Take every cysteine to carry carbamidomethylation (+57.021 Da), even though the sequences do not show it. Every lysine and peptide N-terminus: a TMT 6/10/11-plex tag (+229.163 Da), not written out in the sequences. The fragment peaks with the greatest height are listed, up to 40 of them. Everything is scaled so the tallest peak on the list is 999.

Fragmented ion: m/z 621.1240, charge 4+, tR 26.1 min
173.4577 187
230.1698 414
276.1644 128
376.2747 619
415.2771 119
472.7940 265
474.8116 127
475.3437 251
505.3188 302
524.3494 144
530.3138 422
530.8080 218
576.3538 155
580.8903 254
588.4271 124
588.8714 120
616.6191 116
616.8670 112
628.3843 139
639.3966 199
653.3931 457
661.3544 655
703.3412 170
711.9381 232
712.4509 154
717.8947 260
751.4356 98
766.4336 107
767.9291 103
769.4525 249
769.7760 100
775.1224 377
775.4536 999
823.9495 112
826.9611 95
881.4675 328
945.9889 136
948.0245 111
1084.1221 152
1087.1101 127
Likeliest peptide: KLEDDFDIVTNKK 99%
Molecular formula: C101[13C]16H193N21[15N]4O32
Monoisotopic mass: 2480.4662 Da
Intensity explained: 40%
Neutral mass: 2480.467 Da
Residues the ladder does not order: L2-E3, F6-D7, T10-K12
What each peak is: 230.17 cleaved tag, 376.27 y1, 415.28 b3++, 472.79 b4++, 474.81 y4++, 524.35 y5++, 580.89 y6++, 616.62 parent-H2O++++, 616.87 parent-NH3++++, 661.35 b7++, 711.94 y8++, 717.89 b8++, 769.45 y9++, 826.96 y10++, 948.02 y12++

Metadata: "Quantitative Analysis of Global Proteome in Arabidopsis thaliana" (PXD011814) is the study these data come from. Organism(s): Arabidopsis thaliana. Sample conditions: material: seedling. Peptides were produced with trypsin as the protease. Instrument: Q Exactive (fragmentation by HCD).